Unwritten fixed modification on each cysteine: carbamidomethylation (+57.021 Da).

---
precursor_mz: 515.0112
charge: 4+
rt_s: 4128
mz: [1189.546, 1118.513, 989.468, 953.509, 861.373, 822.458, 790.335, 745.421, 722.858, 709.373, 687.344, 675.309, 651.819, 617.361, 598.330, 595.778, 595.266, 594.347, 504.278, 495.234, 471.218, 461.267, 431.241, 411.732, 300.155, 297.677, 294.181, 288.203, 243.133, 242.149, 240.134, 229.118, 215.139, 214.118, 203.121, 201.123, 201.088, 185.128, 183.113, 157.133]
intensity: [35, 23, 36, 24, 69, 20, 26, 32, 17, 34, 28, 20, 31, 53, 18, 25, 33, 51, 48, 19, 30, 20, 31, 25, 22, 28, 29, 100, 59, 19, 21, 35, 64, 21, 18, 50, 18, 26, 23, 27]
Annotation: 294.181 [y2 +FK]; 431.241 [y3 +H]; 675.309 [y5 +ED]; 790.335 [y6 +D]; 861.373 [y7 +A]; 989.468 [y8 +K]; 495.234 [y8^2]; 1118.513 [y9 +E]; 1189.546 [y10 +A]; 651.819 [y11^2 +L]; 687.344 [y12^2 +A]; 722.858 [y13^2 +A]; 243.133 [b2 +LE]; 215.139 [a2]; 214.118 [AAA internal]
Best match: LEVEAAAALAEKADEDHFK
Conf.: 99%
Could also be: none
Precursor mass error: +2.1 ppm
Explained intensity: 39%
Bond coverage: 12 of 18
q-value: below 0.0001
Protein's organism: Streptococcus mutans
Order taken from the database: L1-E2, V3-A6, E15-D16, F18-K19
Another precursor seems to contribute: EGLMTTIHAYTGDQMVLDGPHRK (5+), giving 300.155 [b3]; 594.347 [y5]; 709.373 [y6]; 822.458 [y7]

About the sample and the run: The analysed material came from Streptococcus mutans serotype C. The sample: material: cytoplasmic membrane; medium: Terleckyj defined medium; genotype: wild type. The protease used was trypsin. Measurements were performed with Q Exactive HF as the instrument.